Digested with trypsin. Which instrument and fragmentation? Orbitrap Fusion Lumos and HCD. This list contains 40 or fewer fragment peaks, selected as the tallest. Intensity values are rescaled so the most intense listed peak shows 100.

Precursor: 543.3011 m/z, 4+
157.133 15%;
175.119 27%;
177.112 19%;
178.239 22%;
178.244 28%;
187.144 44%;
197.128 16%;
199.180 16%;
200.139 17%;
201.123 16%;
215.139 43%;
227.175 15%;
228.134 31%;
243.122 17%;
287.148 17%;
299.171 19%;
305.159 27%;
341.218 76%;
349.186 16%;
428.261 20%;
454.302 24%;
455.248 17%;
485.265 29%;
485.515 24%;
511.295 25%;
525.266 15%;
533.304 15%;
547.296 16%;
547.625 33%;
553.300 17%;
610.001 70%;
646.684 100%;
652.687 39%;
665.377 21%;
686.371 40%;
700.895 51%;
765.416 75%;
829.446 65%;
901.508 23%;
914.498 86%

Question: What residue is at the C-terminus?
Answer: Arginine, written R.

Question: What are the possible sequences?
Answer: LTQGLQEALDRADLLKTER
Posterior probability: 0.99

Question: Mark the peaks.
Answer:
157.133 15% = n/a;
175.119 27% = y1+;
177.112 19% = n/a;
178.239 22% = n/a;
178.244 28% = n/a;
187.144 44% = a2+;
197.128 16% = b2-H2O+;
199.180 16% = int. LL-CO;
200.139 17% = n/a;
201.123 16% = n/a;
215.139 43% = b2+;
227.175 15% = int. LL;
228.134 31% = n/a;
243.122 17% = n/a;
287.148 17% = n/a;
299.171 19% = int. QGL;
305.159 27% = n/a;
341.218 76% = n/a;
349.186 16% = n/a;
428.261 20% = n/a;
454.302 24% = n/a;
455.248 17% = n/a;
485.265 29% = n/a;
485.515 24% = n/a;
511.295 25% = n/a;
525.266 15% = n/a;
533.304 15% = y4+;
547.296 16% = n/a;
547.625 33% = n/a;
553.300 17% = y14+++;
610.001 70% = y16+++;
646.684 100% = n/a;
652.687 39% = y17+++;
665.377 21% = y11++;
686.371 40% = y18+++;
700.895 51% = y12++;
765.416 75% = y13++;
829.446 65% = y14++;
901.508 23% = n/a;
914.498 86% = y16++

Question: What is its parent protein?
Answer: Citron Rho-interacting kinase (CIT, O14578), residues 1173 to 1191.